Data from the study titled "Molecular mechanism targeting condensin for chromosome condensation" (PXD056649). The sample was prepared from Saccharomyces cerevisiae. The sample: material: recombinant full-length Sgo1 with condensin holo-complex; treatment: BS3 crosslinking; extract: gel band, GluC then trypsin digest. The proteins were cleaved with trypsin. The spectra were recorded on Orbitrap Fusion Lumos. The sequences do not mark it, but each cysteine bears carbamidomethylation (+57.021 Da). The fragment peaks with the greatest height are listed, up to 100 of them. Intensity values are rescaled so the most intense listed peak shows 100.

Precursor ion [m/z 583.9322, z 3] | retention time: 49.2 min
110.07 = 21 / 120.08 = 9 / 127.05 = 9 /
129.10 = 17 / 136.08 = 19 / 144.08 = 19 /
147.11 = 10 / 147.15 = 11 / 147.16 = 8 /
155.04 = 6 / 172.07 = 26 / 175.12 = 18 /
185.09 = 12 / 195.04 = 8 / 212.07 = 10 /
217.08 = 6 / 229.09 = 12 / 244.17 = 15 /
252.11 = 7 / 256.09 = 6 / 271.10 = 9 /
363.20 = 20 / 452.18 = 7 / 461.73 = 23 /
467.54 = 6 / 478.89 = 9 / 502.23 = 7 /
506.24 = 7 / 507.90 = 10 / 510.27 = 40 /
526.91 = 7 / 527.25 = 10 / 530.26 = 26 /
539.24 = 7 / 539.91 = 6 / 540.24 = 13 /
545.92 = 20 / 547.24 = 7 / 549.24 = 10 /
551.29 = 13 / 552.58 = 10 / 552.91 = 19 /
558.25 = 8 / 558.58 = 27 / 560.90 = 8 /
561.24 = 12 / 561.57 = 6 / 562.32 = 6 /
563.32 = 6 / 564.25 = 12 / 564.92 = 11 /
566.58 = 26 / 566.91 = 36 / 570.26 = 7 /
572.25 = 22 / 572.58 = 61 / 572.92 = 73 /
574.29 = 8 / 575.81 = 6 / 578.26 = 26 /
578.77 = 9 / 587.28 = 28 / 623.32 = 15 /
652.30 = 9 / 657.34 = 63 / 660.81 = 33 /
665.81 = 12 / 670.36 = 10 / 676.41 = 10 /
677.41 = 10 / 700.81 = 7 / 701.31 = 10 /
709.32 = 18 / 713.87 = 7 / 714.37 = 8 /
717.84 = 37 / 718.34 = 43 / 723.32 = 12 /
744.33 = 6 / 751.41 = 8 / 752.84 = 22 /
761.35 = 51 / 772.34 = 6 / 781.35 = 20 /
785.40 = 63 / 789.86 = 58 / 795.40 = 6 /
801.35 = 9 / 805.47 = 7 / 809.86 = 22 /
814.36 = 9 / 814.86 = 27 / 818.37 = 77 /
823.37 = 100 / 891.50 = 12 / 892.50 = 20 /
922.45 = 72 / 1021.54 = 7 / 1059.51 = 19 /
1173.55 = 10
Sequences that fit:
- NGGSNFNHHQFFSTR, probability 0.99
Theoretical neutral mass: 1748.7768 Da
Precursor mass error: -1.1 ppm
Protein match: Meiotic activator RIM4 (RIM4, P38741)
Location: 432-446
Explained peaks:
- y1, 175.12
- y3, 363.20
- y4, 510.27
- y5, 657.34
- y6, 785.40
- y7, 922.45
- y7^2, 461.73
- y8, 1059.51
- y8^2, 530.26
- y9, 1173.55
- y9^2, 587.28
- y10^2, 660.81
- y11^2, 717.84
- y12^2, 761.35
- y12^3, 507.90
- y13^2, 789.86
- y13^3, 526.91
- y14^2, 818.37
- y14^3, 545.92
- b2, 172.07
- b3, 229.09
- b10^2, 547.24
- y9-17^2, 578.77
- y10-17^2, 652.30
- y11-17^2, 709.32
- y12-17^2, 752.84
- y13-17^2, 781.35
- y14-17^2, 809.86
- b2-17, 155.04
- b3-17, 212.07
- a2, 144.08
- parent-17^3, 578.26
- int(NH), 252.11
- imm. H, 110.07
- imm. F, 120.08
- y13^3 isotope, 527.25
- y11^2 isotope, 718.34